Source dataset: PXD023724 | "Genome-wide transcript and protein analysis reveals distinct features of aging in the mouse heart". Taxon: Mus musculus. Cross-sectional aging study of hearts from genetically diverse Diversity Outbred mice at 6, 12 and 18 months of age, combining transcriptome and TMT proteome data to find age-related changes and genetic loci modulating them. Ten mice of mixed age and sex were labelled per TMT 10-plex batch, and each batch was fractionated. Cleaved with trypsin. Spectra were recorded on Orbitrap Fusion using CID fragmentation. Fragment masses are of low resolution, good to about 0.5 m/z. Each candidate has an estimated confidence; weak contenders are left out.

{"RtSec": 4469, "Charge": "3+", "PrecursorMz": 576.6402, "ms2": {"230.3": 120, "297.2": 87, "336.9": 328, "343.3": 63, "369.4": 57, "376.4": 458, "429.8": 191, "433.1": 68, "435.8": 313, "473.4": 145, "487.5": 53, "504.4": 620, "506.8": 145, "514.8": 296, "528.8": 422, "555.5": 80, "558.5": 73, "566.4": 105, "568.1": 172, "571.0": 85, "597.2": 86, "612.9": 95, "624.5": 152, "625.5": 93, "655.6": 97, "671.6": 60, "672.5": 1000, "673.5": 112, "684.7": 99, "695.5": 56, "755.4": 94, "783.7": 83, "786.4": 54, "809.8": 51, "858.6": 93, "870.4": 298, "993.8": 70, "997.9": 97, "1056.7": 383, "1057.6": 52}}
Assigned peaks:
376.4	y1
504.4	y2
672.5	y4
336.9	y4^2
858.6	y5
429.8	y5^2
624.5	b3
755.4	b4
870.4	b5
435.8	b5^2
1056.7	b6
528.8	b6^2
558.5	y3-NH3
655.6	y4-NH3
571.0	prec-H2O^3
673.5	y4 iso1
1057.6	b6 iso1
What it could be:
* (+229.16)-WAHMDWPAQK(+229.16), 99%
Formula: C75[13C]8H120N18[15N]2O18S
Precursor error: -1.8 ppm
Cleavages seen: 6 of 9
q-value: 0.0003
Protein match: Perilipin-5 (Plin5, Q8BVZ1)
Location: 422-431
Taxon: Mus musculus
Order not shown by the fragments: W1-H3, P7-A8